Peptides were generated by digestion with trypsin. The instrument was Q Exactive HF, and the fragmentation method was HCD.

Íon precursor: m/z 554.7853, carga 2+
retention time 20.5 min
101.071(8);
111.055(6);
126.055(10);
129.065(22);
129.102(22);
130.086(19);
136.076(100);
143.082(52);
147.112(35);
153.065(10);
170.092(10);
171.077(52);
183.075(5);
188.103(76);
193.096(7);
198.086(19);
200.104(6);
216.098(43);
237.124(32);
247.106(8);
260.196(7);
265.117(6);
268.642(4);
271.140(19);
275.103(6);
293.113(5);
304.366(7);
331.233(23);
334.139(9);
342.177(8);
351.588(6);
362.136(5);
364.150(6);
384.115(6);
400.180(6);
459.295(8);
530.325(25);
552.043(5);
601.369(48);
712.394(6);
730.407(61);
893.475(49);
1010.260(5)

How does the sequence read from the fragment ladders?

The precursor ion (m/z 554.7853, charge 2+) has a neutral mass of 1107.556 Da.

The y series goes from the C-terminus, and its starting value is water plus a proton (19.018):
y1 147.112: +128.094 = K
y2 260.196: +113.084 = L/I
y3 331.233: +71.037 = A
y4 459.295: +128.062 = Q
y5 530.325: +71.030 = A
y6 601.369: +71.044 = A
y7 730.407: +129.038 = E
y8 893.475: +163.068 = Y
End of the y ladder to MH+: 215.09 = a gap that fits N + T, or Q + S (order open)

Reading, N- to C-terminus: (215.09 Da)YEAAQALK (unresolved stretches are given as masses). Read L as L or I.

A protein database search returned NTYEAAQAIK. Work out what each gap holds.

- NT: calculated 215.091, observed 215.09
Total: 1107.556 Da calculated, 1107.556 Da from the precursor.

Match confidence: secure, 99%
Assigned peaks:
147.112	y1 +K
260.196	y2 +I
331.233	y3 +A
459.295	y4 +Q
530.325	y5 +A
601.369	y6 +A
730.407	y7 +E
893.475	y8 +Y
216.098	b2 +NT
129.102	y1-H2O
130.086	y1-NH3
712.394	y7-H2O
198.086	b2-H2O
362.136	b3-NH3
188.103	a2
143.082	internal AA
200.104	internal AQ
237.124	internal TY-CO
247.106	internal TY-H2O
265.117	internal TY
271.140	internal AAQ
275.103	internal YE-H2O
293.113	internal YE
342.177	internal AAQA
364.150	internal YEA
400.180	internal EAAQ
101.071	immonium Q
136.076	immonium Y